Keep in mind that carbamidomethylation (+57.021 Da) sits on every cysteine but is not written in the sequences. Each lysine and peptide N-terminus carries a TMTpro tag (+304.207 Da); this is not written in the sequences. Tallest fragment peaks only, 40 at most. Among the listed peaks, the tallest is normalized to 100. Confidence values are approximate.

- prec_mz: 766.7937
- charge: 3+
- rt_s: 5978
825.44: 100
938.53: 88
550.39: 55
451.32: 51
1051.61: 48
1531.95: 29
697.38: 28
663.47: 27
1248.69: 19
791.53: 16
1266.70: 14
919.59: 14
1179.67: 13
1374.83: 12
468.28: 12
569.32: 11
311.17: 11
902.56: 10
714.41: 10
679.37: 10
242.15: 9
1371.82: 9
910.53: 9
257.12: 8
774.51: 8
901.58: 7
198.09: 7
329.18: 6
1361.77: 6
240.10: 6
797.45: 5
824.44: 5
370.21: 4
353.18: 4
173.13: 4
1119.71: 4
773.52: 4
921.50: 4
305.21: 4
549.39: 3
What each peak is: y1 +K (451.32) | y2 +V (550.39) | y3 +L (663.47) | y4 +Q (791.53) | y5 +Q (919.59) | y7 +SI (1119.71) | b1 +Y (468.28) | b2 +T (569.32) | b3 +Q (697.38) | b4 +Q (825.44) | b5 +I (938.53) | b6 +I (1051.61) | b7 +Q (1179.67) | b8 +S (1266.70) | y4-18 (773.52) | y4-17 (774.51) | y5-17 (902.56) | b3-18 (679.37) | b5-17 (921.50) | b8-18 (1248.69) | b9-18 (1361.77) | a4 (797.45) | a5 (910.53) | QI internal (242.15) | QQ internal (257.12) | IQS-18 internal (311.17) | IQS internal (329.18) | QQI internal (370.21) | whole tag (305.21)
ID: YTQQIIQSIQQLVK, probability 0.99
Formula: C92[13C]14H178N22[15N]4O29
Mass error: -0.5 ppm
Matched intensity: 86%
Bond coverage: 13 of 13
Protein match: Polyribonucleotide nucleotidyltransferase 1, mitochondrial (Pnpt1, G3V6G7)
Residues: 251-264
Taxon: Rattus norvegicus
Measured neutral mass: 2297.359 Da
Stretches of unproven order: none

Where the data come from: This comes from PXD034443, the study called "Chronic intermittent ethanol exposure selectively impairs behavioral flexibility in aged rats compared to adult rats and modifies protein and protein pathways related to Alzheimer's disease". Sampled organism(s): Rattus norvegicus. Conditions of this sample: material: hippocampus; time: aged (70 weeks old at start); tmt mix: ethanol gavage and water gavage rats; fraction: 1. Proteins were cut into peptides with trypsin. Acquired on Q Exactive HF.